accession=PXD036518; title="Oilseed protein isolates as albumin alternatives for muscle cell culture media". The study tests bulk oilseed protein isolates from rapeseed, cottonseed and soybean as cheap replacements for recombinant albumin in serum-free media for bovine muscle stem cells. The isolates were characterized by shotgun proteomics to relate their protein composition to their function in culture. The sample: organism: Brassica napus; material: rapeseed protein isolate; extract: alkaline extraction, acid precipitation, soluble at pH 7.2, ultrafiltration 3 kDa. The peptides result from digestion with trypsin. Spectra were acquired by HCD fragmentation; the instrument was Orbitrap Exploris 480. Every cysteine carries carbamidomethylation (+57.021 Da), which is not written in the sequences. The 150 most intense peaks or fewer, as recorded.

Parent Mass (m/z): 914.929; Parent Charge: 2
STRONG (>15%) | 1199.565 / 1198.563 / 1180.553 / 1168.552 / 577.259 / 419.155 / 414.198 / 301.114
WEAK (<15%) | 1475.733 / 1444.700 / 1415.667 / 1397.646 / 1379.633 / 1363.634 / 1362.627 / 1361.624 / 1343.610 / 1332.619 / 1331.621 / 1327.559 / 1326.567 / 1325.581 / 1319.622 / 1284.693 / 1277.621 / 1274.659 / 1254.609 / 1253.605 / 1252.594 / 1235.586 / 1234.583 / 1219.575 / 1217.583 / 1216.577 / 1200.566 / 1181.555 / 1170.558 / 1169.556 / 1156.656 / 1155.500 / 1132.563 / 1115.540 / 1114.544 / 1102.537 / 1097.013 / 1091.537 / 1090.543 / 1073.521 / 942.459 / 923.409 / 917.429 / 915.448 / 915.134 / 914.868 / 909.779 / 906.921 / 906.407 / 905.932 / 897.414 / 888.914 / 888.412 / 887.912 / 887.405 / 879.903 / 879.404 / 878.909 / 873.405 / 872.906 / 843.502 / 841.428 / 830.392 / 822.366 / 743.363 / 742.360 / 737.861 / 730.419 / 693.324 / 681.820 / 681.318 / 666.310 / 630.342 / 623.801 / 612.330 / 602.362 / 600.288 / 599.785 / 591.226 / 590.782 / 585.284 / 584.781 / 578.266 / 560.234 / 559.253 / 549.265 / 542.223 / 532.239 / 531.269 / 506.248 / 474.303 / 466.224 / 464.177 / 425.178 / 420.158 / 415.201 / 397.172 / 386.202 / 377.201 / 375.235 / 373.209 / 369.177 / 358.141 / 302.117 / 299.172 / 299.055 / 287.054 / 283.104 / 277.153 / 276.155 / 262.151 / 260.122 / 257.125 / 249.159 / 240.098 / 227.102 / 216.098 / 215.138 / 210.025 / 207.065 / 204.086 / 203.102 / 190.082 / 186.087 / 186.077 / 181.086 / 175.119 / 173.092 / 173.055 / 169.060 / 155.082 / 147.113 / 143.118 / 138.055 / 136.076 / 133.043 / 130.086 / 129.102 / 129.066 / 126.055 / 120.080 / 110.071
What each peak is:
147.113 y1
276.155 y2
377.201 y3
506.248 y4
1252.594 y9
1415.667 y10
173.055 b2
301.114 b3
414.198 b4
577.259 b5
129.102 y1-18
130.086 y1-17
1234.583 y9-18
1397.646 y10-18
283.104 b3-18
397.172 b4-17
559.253 b5-18
560.234 b5-17
386.202 a4
549.265 a5
906.407 precursor-17(2+)
299.172 internal GQL
358.141 internal PEM
136.076 Imm-Y
302.117 b3 13C
415.201 b4 13C
578.266 b5 13C
1235.586 y9-18 13C
1253.605 y9 13C
1254.609 y9 13C2
Rank 1: DGQLYPEMVK[+162.0528]ETEK [75%]; or something unlisted [25%]